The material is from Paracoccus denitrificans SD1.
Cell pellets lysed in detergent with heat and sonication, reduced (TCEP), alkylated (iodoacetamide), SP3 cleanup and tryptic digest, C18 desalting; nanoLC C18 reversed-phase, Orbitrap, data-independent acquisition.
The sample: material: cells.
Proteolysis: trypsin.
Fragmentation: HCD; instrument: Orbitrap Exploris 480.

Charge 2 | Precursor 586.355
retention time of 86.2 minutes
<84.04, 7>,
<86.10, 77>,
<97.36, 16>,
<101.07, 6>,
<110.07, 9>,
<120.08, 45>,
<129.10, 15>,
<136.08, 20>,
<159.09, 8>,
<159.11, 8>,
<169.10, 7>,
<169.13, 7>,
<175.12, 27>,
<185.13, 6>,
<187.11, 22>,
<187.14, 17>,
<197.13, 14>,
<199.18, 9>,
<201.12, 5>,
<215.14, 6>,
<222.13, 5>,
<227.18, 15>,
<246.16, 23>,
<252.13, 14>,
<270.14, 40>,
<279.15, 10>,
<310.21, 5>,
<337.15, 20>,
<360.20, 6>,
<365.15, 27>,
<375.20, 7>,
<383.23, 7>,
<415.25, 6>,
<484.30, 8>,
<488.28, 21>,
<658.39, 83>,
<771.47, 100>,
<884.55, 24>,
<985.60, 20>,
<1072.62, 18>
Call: VSTILAVLEAR, very strong
Calculated monoisotopic mass: 1170.6972 Da
Share of listed intensity explained: 70%
Cleavages seen: 8 of 10
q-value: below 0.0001
Protein's organism: Paracoccus denitrificans
Precursor neutral mass: 1170.695 Da
Peaks accounted for: 84.04 = imm E-H2O, 86.10 = imm L/I, 159.11 = a2, 169.10 = b2-H2O, 175.12 = y1, 185.13 = int(LA), 187.11 = b2, 187.14 = int(TI-CO), 197.13 = int(TI-H2O), 199.18 = int(IL-CO), 215.14 = int(TI), 227.18 = int(IL), 246.16 = y2, 270.14 = b3-H2O, 375.20 = y3, 383.23 = b4-H2O, 415.25 = int(STIL), 484.30 = y9-H2O 2+, 488.28 = y4, 658.39 = y6, 771.47 = y7, 884.55 = y8, 985.60 = y9